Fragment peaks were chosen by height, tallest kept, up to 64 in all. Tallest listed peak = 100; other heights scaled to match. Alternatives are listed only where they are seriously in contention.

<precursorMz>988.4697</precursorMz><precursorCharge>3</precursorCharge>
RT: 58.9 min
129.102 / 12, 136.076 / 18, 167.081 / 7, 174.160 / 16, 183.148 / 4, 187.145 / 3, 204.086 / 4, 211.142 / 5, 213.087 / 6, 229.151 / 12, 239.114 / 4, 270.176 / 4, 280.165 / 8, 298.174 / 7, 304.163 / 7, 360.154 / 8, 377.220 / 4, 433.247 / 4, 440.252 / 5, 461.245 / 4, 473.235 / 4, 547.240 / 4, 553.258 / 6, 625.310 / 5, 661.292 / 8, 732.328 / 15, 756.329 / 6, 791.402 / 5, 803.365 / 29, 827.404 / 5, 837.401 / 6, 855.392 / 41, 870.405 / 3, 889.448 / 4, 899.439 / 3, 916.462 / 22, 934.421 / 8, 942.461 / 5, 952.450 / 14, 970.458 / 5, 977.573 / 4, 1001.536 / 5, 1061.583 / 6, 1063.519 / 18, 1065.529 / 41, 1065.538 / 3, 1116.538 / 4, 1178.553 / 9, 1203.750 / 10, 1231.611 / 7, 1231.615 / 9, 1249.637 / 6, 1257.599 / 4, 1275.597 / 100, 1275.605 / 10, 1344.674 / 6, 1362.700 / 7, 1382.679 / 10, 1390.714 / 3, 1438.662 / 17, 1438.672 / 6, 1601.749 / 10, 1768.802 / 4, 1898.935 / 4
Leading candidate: KEM(ox)STYVPLPSIYYPDFIAANQDER (0.90)
Modified residues: oxidation on M3
Chemical formula: C134H199N31O43S
Calculated mass: 2962.4059 Da
Error: -6.3 ppm
Bond coverage: 15 of 24
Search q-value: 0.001
Observed mass: 2962.387 Da
Fragment matches:
136.08 immonium Y
183.15 PL-CO internal
211.14 PL internal
213.09 PD internal
304.16 y2
360.15 PDF internal
625.31 b11++
661.29 y5
732.33 y6
756.33 b6
803.37 y7
827.40 a7
855.39 b7
916.46 y8
952.45 b8
1001.54 b9-CH4SO
1063.52 y9
1065.53 b9
1116.54 b19++
1178.55 y10
1231.61 b11-H2O
1257.60 y11-H2O
1275.60 y11
1344.67 b12-H2O
1362.70 b12
1438.66 y12

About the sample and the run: The digesting enzyme was trypsin.